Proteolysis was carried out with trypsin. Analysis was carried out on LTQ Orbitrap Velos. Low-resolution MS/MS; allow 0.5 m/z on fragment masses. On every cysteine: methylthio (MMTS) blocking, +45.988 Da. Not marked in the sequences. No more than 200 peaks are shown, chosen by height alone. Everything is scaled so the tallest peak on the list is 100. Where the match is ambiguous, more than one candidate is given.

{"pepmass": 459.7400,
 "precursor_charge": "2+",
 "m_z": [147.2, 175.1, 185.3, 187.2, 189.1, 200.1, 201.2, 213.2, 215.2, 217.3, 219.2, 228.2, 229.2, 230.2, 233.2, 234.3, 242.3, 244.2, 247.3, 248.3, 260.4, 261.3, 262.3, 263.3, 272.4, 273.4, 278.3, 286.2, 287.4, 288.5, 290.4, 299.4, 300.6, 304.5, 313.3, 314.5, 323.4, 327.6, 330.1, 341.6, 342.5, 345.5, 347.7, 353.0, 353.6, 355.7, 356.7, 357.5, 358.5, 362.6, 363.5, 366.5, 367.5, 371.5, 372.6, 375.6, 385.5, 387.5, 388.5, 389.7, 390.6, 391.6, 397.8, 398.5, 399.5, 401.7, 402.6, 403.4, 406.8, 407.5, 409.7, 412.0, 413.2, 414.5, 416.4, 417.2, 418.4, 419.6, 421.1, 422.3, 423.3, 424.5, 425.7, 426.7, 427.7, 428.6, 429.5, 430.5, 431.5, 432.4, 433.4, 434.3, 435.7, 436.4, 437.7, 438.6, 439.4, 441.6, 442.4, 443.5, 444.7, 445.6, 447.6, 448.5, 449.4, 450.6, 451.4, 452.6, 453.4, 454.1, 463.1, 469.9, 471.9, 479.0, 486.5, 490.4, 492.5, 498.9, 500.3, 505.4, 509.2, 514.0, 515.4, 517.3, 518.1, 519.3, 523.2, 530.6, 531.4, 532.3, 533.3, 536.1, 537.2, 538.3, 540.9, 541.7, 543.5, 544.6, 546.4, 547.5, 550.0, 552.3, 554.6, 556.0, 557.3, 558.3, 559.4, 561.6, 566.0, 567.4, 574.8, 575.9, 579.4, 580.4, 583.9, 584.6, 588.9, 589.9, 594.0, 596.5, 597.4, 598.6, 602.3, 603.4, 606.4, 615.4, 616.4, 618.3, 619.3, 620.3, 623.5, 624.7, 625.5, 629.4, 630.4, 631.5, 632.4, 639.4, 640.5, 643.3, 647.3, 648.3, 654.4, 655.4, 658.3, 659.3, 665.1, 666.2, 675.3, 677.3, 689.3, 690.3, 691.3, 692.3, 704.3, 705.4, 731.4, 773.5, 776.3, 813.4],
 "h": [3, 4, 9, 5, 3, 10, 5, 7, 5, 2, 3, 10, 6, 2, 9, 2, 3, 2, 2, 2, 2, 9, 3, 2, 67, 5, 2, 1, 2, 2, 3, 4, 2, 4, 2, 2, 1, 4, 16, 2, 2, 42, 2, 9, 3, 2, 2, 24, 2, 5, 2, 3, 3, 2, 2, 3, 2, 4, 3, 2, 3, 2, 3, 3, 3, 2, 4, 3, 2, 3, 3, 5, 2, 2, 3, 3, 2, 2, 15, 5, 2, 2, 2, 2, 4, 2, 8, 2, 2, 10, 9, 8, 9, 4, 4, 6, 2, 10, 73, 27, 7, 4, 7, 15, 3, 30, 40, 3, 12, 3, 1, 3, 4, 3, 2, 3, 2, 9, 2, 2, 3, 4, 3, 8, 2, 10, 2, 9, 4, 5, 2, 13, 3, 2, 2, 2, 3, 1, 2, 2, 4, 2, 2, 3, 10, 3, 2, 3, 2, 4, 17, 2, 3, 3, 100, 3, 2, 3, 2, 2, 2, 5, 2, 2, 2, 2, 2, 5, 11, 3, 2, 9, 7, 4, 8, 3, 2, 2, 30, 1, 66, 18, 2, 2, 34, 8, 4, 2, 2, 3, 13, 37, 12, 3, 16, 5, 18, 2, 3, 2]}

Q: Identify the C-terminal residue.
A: R, that is, arginine.

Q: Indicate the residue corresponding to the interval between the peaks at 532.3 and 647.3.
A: Peak-to-peak difference 115.0; matches aspartate (D), residue mass 115.0.

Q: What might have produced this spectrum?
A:
1) TLM(ox)VADPR	very strong

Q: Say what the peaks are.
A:
175.1 → y(1)
187.2 → a(2)
215.2 → b(2)
272.4 → y(2)
353.0 → y(6)++
450.6 → precursor-H2O++
532.3 → b(5)
533.3 → b(5) iso1
557.3 → y(5)
558.3 → y(5) iso1
647.3 → b(6)
648.3 → b(6) iso1
704.3 → y(6)
705.4 → y(6) iso1

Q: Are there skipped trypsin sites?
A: No missed sites.